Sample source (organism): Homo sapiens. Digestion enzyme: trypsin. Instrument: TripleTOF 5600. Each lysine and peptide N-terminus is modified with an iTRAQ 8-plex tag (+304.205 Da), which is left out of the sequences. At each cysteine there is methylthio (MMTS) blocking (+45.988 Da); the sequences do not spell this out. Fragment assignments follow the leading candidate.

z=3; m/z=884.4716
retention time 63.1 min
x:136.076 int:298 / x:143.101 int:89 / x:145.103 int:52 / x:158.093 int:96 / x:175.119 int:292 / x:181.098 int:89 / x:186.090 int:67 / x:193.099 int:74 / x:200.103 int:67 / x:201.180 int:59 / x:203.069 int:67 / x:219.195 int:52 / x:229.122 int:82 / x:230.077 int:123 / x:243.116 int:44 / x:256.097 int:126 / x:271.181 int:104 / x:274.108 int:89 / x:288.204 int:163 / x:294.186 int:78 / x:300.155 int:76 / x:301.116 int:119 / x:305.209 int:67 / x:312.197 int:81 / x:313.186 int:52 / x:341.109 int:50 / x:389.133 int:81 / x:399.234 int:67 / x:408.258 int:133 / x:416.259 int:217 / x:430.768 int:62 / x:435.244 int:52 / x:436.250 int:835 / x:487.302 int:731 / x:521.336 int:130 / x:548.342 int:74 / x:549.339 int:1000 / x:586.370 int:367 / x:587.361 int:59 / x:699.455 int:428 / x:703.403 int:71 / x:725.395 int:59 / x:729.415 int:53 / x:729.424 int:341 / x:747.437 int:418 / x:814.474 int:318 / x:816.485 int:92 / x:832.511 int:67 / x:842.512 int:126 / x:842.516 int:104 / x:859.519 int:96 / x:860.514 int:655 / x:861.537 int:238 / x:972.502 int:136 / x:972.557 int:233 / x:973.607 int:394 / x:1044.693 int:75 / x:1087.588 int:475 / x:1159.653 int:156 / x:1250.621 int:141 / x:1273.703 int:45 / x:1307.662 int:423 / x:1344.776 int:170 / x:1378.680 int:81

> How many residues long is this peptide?
The peptide has 22 residues.

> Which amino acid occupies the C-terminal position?
Residue: arginine (R).

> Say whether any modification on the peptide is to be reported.
No, there is none to report.

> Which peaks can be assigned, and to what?
136.076 immonium Y; 158.093 y1-NH3; 175.119 y1; 200.103 int(AQ); 230.077 int(DN); 271.181 y2-NH3; 288.204 y2; 300.155 int(IAD); 301.116 int(ADN); 313.186 int(AQL); 389.133 int(DSAD); 399.234 y3-NH3; 408.258 a1; 416.259 y3; 436.250 b1; 487.302 y4; 521.336 a2; 549.339 b2; 586.370 y5; 699.455 y6; 729.424 b4-H2O; 747.437 b4; 814.474 y7; 842.512 b5-H2O; 860.514 b5; 972.557 y9; 973.607 b6; 1087.588 y10; 1159.653 b8; 1250.621 y11; 1273.703 b9; 1307.662 y12; 1344.776 b10; 1378.680 y13

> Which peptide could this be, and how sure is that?
MLPTIIADNAGYDSADLVAQLR (prob. 99%)

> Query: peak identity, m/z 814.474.
The peak at m/z 814.474 comes from y7, that is, the last 7 residues (DLVAQLR), charge 1+.